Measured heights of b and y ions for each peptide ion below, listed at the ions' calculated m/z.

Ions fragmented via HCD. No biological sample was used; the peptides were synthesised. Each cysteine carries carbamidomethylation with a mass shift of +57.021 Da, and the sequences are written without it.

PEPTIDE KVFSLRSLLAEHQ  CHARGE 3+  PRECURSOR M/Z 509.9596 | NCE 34
147.076 | 57 <y1>
228.171 | 8 <b2>
284.135 | 38 <y2>
366.232 | 1 <b6++>
375.239 | 1 <b3>
413.178 | 7 <y3>
466.290 | 2 <b8++>
477.262 | 2 <y8++>
484.215 | 8 <y4>
522.832 | 3 <b9++>
533.804 | 3 <y9++>
558.350 | 5 <b10++>
577.320 | 16 <y10++>
597.299 | 5 <y5>
622.872 | 9 <b11++>
650.854 | 100 <y11++>
691.401 | 14 <b12++>
700.388 | 64 <y12++>
797.415 | 2 <y7>
818.488 | 2 <b7>
1115.693 | 1 <b10>
1153.632 | 1 <y10>
1244.736 | 7 <b11>

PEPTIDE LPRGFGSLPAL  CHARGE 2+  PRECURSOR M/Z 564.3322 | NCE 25
132.102 | 2 <y1>
203.139 | 1 <y2>
211.144 | 1 <b2>
300.192 | 78 <y3>
358.198 | 1 <b7++>
367.245 | 1 <b3>
413.276 | 2 <y4>
414.740 | 5 <b8++>
463.266 | 17 <b9++>
498.785 | 18 <b10++>
507.790 | 2 <y10++>
557.329 | 1 <y6>
571.335 | 1 <b5>
628.357 | 1 <b6>
715.389 | 7 <b7>
828.473 | 100 <b8>
917.520 | 1 <y9>
996.562 | 7 <b10>
1014.573 | 1 <y10>

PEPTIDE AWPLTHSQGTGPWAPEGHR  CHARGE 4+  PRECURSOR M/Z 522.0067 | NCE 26
175.119 | 4 <y1>
199.103 | 1 <y5+++>
258.124 | 44 <b2>
298.151 | 57 <y5++>
333.670 | 9 <y6++>
355.176 | 1 <b3>
369.199 | 7 <y3>
475.236 | 12 <y8++>
498.242 | 6 <y4>
503.746 | 5 <y9++>
506.240 | 2 <y14+++>
540.267 | 2 <b10++>
554.270 | 1 <y10++>
582.781 | 7 <y11++>
595.295 | 100 <y5>
609.968 | 60 <y17+++>
617.304 | 21 <b12++>
666.332 | 18 <y6>
690.326 | 2 <y13++>
758.856 | 2 <y14++>
809.379 | 3 <y15++>
852.411 | 5 <y7>
949.464 | 3 <y8>
1006.485 | 1 <y9>
1164.554 | 1 <y11>
1233.601 | 6 <b12>

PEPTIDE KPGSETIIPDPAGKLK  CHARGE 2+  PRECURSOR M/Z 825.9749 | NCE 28
147.113 | 1 <y1>
226.155 | 2 <b2>
260.197 | 1 <y2>
388.292 | 1 <y3>
445.313 | 2 <y4>
499.251 | 2 <b5>
568.303 | 1 <b11++>
600.299 | 1 <b6>
613.403 | 33 <y6>
696.380 | 2 <b14++>
713.383 | 5 <b7>
752.922 | 6 <b15++>
761.927 | 9 <y15++>
825.483 | 41 <y8>
826.467 | 100 <b8>
938.567 | 3 <y9>
1038.547 | 19 <b10>
1051.651 | 1 <y10>
1152.699 | 1 <y11>
1206.636 | 2 <b12>
1263.658 | 1 <b13>
1425.795 | 1 <y14>

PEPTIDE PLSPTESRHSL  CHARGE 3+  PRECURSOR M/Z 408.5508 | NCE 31
110.071 | 17 <imm. H>
132.102 | 19 <y1>
211.144 | 33 <b2>
219.134 | 20 <y2>
298.176 | 27 <b3>
300.167 | 11 <y5++>
356.193 | 10 <y3>
415.212 | 15 <y7++>
463.738 | 100 <y8++>
507.254 | 43 <y9++>
599.326 | 52 <y5>
728.369 | 61 <y6>
829.416 | 93 <y7>
926.469 | 43 <y8>

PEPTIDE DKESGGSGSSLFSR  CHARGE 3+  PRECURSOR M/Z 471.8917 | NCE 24
175.119 | 4 <y1>
205.113 | 4 <y3++>
244.129 | 4 <b2>
259.116 | 1 <b5++>
261.655 | 6 <y4++>
262.151 | 15 <y2>
287.627 | 1 <b6++>
305.171 | 5 <y5++>
331.143 | 3 <b7++>
348.687 | 3 <y6++>
359.654 | 4 <b8++>
373.172 | 3 <b3>
377.198 | 1 <y7++>
403.170 | 4 <b9++>
409.219 | 100 <y3>
420.714 | 1 <y8++>
446.686 | 1 <b10++>
449.225 | 1 <y9++>
517.225 | 2 <b5>
522.303 | 36 <y4>
574.247 | 8 <b6>
576.762 | 1 <b12++>
609.336 | 34 <y5>
649.820 | 1 <y13++>
661.279 | 7 <b7>
696.367 | 10 <y6>
718.300 | 12 <b8>
753.389 | 7 <y7>
805.332 | 6 <b9>
840.421 | 1 <y8>
892.364 | 10 <b10>
1005.448 | 2 <b11>

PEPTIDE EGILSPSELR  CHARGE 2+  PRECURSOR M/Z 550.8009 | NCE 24
175.119 | 1 <y1>
187.071 | 14 <b2>
288.203 | 3 <y2>
300.155 | 34 <b3>
301.169 | 6 <y5++>
344.685 | 5 <y6++>
401.227 | 3 <y7++>
413.239 | 6 <b4>
417.246 | 1 <y3>
457.769 | 2 <y8++>
486.280 | 1 <y9++>
500.271 | 7 <b5>
504.278 | 2 <y4>
597.324 | 1 <b6>
601.330 | 100 <y5>
688.362 | 87 <y6>
801.446 | 55 <y7>
813.399 | 1 <b8>
914.531 | 1 <y8>
926.483 | 1 <b9>
971.552 | 1 <y9>

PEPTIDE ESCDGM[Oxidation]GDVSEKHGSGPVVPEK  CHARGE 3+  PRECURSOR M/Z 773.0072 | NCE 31
147.113 | 13 <y1>
217.082 | 5 <b2>
276.155 | 6 <y2>
373.208 | 100 <y3>
377.113 | 4 <b3>
472.277 | 8 <y4>
492.139 | 4 <b4>
503.769 | 9 <y10++>
549.161 | 2 <b5>
567.817 | 4 <y11++>
632.338 | 2 <y12++>
675.854 | 9 <y13++>
725.388 | 11 <y14++>
782.902 | 4 <y15++>
811.413 | 22 <y16++>
869.473 | 12 <y9>
884.930 | 6 <y17++>
913.441 | 16 <y18++>
970.955 | 14 <y19++>
972.907 | 5 <b19++>
1006.532 | 8 <y10>
1050.970 | 6 <y20++>

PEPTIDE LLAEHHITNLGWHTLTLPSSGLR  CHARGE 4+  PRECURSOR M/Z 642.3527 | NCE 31
175.119 | 5 <y1>
227.175 | 3 <b2>
298.213 | 1 <b3>
308.674 | 39 <y6++>
345.224 | 2 <y3>
365.216 | 2 <y7++>
432.257 | 7 <y4>
458.256 | 1 <b8++>
508.269 | 6 <b13+++>
515.277 | 3 <b9++>
519.289 | 15 <y5>
541.951 | 10 <b14+++>
564.314 | 2 <b5>
571.819 | 1 <b10++>
579.646 | 3 <b15+++>
591.336 | 9 <y11++>
600.330 | 2 <b11++>
613.328 | 7 <b16+++>
616.341 | 100 <y6>
651.023 | 1 <b17+++>
684.375 | 3 <y12++>
693.370 | 1 <b12++>
701.373 | 4 <b6>
712.385 | 1 <b19+++>
712.886 | 2 <y13++>
729.425 | 15 <y7>
741.395 | 16 <b20+++>
761.899 | 10 <b13++>
769.428 | 3 <y14++>
812.423 | 11 <b14++>
818.440 | 1 <y22+++>
826.449 | 5 <y15++>
830.473 | 33 <y8>
868.965 | 5 <b15++>
919.489 | 3 <b16++>
943.557 | 15 <y9>
976.031 | 1 <b17++>
1044.605 | 13 <y10>
1181.664 | 2 <y11>
1385.732 | 1 <b12>

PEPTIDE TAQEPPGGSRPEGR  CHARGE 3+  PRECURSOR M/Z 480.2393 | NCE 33
173.092 | 11 <b2>
175.119 | 5 <y1>
232.140 | 7 <y2>
301.151 | 7 <b3>
408.210 | 6 <y8++>
456.736 | 20 <y9++>
458.236 | 6 <y4>
505.262 | 100 <y10++>
569.784 | 18 <y11++>
633.813 | 17 <y12++>
669.331 | 5 <y13++>

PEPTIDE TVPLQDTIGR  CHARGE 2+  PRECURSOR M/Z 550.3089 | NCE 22
175.119 | 1 <y1>
201.123 | 7 <b2>
232.140 | 1 <y2>
298.176 | 1 <b3>
345.182 | 1 <y6++>
345.224 | 1 <y3>
401.725 | 1 <y7++>
411.260 | 1 <b4>
446.272 | 1 <y4>
450.251 | 100 <y8++>
499.785 | 1 <y9++>
539.319 | 1 <b5>
561.299 | 1 <y5>
654.346 | 1 <b6>
689.358 | 2 <y6>
802.442 | 1 <y7>
868.477 | 1 <b8>
899.495 | 12 <y8>

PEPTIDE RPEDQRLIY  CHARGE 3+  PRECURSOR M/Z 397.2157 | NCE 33
182.081 | 77 <y1>
254.161 | 14 <b2>
391.699 | 100 <b6++>
448.241 | 25 <b7++>
498.231 | 33 <b4>
504.783 | 8 <b8++>
564.350 | 5 <y4>
626.289 | 6 <b5>
692.409 | 1 <y5>

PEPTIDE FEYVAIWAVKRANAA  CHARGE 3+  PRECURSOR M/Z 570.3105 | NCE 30
161.092 | 4 <y2>
277.118 | 51 <b2>
346.172 | 1 <y4>
400.741 | 4 <y8++>
440.182 | 8 <b3>
493.780 | 20 <y9++>
502.273 | 8 <y5>
550.322 | 13 <y10++>
585.841 | 47 <y11++>
630.368 | 10 <y6>
635.375 | 37 <y12++>
716.907 | 100 <y13++>
717.898 | 23 <b12++>
729.437 | 10 <y7>
781.428 | 29 <y14++>
800.474 | 21 <y8>
986.553 | 25 <y9>
1099.637 | 4 <y10>
1170.674 | 6 <y11>

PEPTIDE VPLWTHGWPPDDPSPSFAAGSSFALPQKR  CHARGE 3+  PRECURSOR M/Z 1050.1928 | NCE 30
175.119 | 19 <y1>
197.128 | 7 <b2>
496.292 | 8 <b4>
528.325 | 65 <y4>
581.322 | 9 <y11++>
616.841 | 6 <y12++>
641.409 | 13 <y5>
690.375 | 14 <y13++>
701.333 | 8 <b12++>
712.446 | 18 <y6>
734.398 | 10 <b6>
782.418 | 63 <y15++>
791.420 | 16 <b7>
793.375 | 8 <b14++>
859.515 | 11 <y7>
874.460 | 58 <y17++>
885.418 | 8 <b16++>
931.973 | 10 <y18++>
946.547 | 24 <y8>
977.499 | 100 <b8>
994.471 | 10 <b18++>
1033.579 | 16 <y9>
1074.552 | 8 <b9>
1086.540 | 94 <y21++>
1090.600 | 57 <y10>
1161.637 | 39 <y11>
1232.675 | 38 <y12>
1286.632 | 10 <b11>
1327.143 | 7 <y25++>
1379.743 | 10 <y13>
1401.659 | 31 <b12>
1563.828 | 16 <y15>
1585.743 | 18 <b14>
1747.913 | 10 <y17>